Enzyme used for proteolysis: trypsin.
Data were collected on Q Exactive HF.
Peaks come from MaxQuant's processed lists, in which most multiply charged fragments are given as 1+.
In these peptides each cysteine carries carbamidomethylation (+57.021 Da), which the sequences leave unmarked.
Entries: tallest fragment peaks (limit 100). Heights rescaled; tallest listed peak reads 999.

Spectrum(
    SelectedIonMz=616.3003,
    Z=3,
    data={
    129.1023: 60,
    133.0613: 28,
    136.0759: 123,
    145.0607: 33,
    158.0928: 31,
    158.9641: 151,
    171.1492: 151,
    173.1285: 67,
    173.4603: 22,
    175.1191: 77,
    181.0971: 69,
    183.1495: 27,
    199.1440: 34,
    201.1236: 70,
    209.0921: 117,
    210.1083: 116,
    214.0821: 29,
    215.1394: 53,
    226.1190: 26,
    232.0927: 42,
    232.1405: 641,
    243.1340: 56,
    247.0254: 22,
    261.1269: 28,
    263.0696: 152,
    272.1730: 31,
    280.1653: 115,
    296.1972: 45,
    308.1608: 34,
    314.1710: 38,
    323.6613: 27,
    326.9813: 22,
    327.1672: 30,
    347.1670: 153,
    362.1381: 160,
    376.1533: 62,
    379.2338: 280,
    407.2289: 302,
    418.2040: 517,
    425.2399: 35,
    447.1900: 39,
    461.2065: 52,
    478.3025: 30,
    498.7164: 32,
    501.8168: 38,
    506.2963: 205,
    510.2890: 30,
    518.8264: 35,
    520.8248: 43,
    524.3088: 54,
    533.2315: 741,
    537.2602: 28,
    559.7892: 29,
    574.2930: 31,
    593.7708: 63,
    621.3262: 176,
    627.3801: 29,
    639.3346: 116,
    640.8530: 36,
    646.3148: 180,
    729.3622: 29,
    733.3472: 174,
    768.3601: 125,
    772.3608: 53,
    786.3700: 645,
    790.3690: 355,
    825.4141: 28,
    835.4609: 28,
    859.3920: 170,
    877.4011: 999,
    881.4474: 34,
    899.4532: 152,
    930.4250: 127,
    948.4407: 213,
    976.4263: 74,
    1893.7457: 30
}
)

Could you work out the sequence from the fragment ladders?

In neutral form, the 3+ precursor at m/z 616.3003 has a mass of 1845.879 Da.

Reading the y ions from the C-terminus, with water plus a proton (19.018) as the start:
y1 175.1191: +156.1013 = R
y2 232.1405: +57.0214 = G
y3 347.1670: +115.0265 = perhaps D
y4 418.2040: +71.0370 = A
y5 533.2315: +115.0275 = D
y6 646.3148: +113.0833 = L/I
y7 733.3472: +87.0324 = S
y8 790.3690: +57.0218 = G
y9 877.4011: +87.0321 = S
y10 948.4407: +71.0396 = A
The gap from the last y ion to the whole peptide (MH+) is 898.45, which corresponds to an unread stretch

b ladder, starting at 1.007 for a proton, read from the N-terminus:
b(n) 425.2399: +424.2326 = an unread stretch
b(n) 524.3088: +99.0689 = V
b(n) 639.3346: +115.0258 = D
b(n) 786.3700: +147.0354 = M(+15.99)
b(n) 899.4532: +113.0832 = L/I

From these steps alone: {424.2326}VDM(+15.99)LASGSLDA{115.0265}GR. Mass does not tell L from I, so L stands for either.

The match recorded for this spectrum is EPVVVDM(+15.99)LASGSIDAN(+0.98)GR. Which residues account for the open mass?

The gap of 424.2326 is EPVV, calculated 424.232.
The gap of 115.0265 is N(+0.98), calculated 115.027.
The whole peptide comes to 1845.878 Da, against 1845.879 measured.

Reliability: 0.99
Matched peaks: int. SG 145.0607; y1-NH3 158.0928; int. VV-CO 171.1492; int. SI-CO 173.1285; y1 175.1191; int. VV 199.1440; int. SI 201.1236; b2-H2O 209.0921; int. SGS-H2O 214.0821; int. SGS 232.0927; y2 232.1405; int. M(+15.99)L 261.1269; int. DM(+15.99) 263.0696; int. PVV 296.1972; b3-H2O 308.1608; int. VVD 314.1710; y6++ 323.6613; y3 347.1670; int. VDM(+15.99) 362.1381; int. DM(+15.99)L 376.1533; b4-H2O 407.2289; y4 418.2040; b4 425.2399; int. DM(+15.99)LA 447.1900; int. VVDM(+15.99) 461.2065; b5-H2O 506.2963; int. PVVVD 510.2890; b5 524.3088; y5 533.2315; b6-H2O 621.3262; b6 639.3346; y6 646.3148; y7 733.3472; b7-H2O 768.3601; y8-H2O 772.3608; b7 786.3700; y8 790.3690; b8-CH4SO 835.4609; y9-H2O 859.3920; y9 877.4011; b8-H2O 881.4474; b8 899.4532; y10-H2O 930.4250; y10 948.4407